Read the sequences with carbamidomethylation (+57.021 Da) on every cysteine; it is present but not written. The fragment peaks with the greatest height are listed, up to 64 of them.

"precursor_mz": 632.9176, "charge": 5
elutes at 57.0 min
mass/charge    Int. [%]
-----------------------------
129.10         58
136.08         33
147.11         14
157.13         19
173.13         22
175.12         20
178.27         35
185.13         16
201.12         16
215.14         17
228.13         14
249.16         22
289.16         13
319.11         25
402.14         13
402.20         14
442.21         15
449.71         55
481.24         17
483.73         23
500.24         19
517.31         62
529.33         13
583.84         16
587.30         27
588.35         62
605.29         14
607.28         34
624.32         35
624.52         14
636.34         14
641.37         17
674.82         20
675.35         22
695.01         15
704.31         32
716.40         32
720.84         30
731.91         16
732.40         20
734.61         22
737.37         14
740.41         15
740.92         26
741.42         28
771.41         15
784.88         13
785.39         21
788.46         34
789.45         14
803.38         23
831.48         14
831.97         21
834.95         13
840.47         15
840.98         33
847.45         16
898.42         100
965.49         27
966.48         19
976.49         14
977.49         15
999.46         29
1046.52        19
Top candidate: (+43.01)-ALSDHHVYLEGTLLKPNMVTPGHACTQK
Posterior probability: 0.35
Observed mass: 3159.552 Da
Fragment matches:
- 129.10: y1-H2O
- 136.08: imm. Y
- 147.11: y1
- 228.13: b2
- 402.20: b7(2+)
- 449.71: y8(2+)
- 483.73: b8(2+)
- 500.24: y9(2+)
- 607.28: y5
- 674.82: b12-H2O(2+)
- 704.31: b6
- 720.84: y13(2+)
- 784.88: y14(2+)
- 785.39: y14(2+) isotope
- 803.38: b7
- 898.42: y8
- 999.46: y9

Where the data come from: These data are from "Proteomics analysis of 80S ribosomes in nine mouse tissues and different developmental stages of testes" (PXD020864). The material is from Mus musculus. The study profiles the protein composition of 80S monosomes purified from nine adult mouse tissues to look for tissue-specific ribosome heterogeneity. It also profiles testes at 1, 2, 3 and 4 weeks after birth to follow ribosome composition during testis development. Sample details: material: brain; time: adult; extract: 80S ribosome (monosome) proteins. Digest: trypsin. Note that the data were acquired on Orbitrap Fusion Lumos with HCD fragmentation.